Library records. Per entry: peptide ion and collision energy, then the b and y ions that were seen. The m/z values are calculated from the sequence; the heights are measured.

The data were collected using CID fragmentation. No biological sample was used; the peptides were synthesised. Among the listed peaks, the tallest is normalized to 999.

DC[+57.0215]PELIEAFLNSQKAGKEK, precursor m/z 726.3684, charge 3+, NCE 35
231.140 | 1 = y4²⁺; 276.065 | 53 = b2; 276.155 | 53 = y2
373.118 | 1 = b3; 404.250 | 1 = y3; 438.251 | 2 = y8²⁺
461.272 | 2 = y4; 495.272 | 3 = y9²⁺; 502.160 | 5 = b4
532.309 | 2 = y5; 551.814 | 3 = y10²⁺; 615.244 | 12 = b5
625.349 | 7 = y11²⁺; 660.404 | 3 = y6; 660.867 | 17 = y12²⁺
781.930 | 56 = y14²⁺; 788.462 | 2 = y7; 823.398 | 2 = b14²⁺
838.473 | 34 = y15²⁺; 857.371 | 3 = b7; 858.917 | 1 = b15²⁺
875.495 | 3 = y8; 887.427 | 7 = b16²⁺; 902.994 | 19 = y16²⁺
928.408 | 2 = b8; 951.520 | 999 = y17²⁺; 989.537 | 3 = y9
1015.996 | 3 = b18²⁺; 1031.536 | 1 = y18²⁺; 1075.476 | 1 = b9
1102.621 | 1 = y10; 1188.561 | 1 = b10; 1249.690 | 1 = y11
1302.604 | 1 = b11; 1320.727 | 1 = y12; 1389.635 | 1 = b12
1449.770 | 1 = y13

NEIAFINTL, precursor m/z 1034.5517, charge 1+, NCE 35
347.193 | 15 = y3; 357.177 | 124 = b3; 428.214 | 114 = b4
460.277 | 26 = y4; 575.282 | 549 = b5; 607.345 | 214 = y5
678.382 | 167 = y6; 688.366 | 999 = b6; 791.466 | 161 = y7
802.409 | 294 = b7; 903.457 | 935 = b8; 920.509 | 18 = y8

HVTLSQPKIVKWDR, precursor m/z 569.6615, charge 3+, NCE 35
175.119 | 40 = y1; 226.137 | 25 = b4²⁺; 237.135 | 104 = b2
290.146 | 21 = y2; 302.664 | 6 = y4²⁺; 338.182 | 12 = b3
352.198 | 5 = y5²⁺; 382.208 | 4 = b7²⁺; 446.256 | 9 = b8²⁺
451.266 | 17 = b4; 476.225 | 48 = y3; 502.798 | 40 = b9²⁺
521.314 | 69 = y8²⁺; 538.298 | 32 = b5; 552.332 | 97 = b10²⁺
585.343 | 6 = y9²⁺; 604.320 | 54 = y4; 616.380 | 28 = b11²⁺
628.859 | 72 = y10²⁺; 666.357 | 48 = b6; 685.401 | 72 = y11²⁺
703.389 | 99 = y5; 709.419 | 12 = b12²⁺; 735.925 | 999 = y12²⁺
763.410 | 8 = b7; 766.933 | 131 = b13²⁺; 785.459 | 266 = y13²⁺
816.473 | 64 = y6; 891.505 | 7 = b8; 944.568 | 8 = y7
1004.589 | 2 = b9; 1041.620 | 41 = y8; 1103.657 | 3 = b10
1169.679 | 1 = y9; 1256.711 | 3 = y10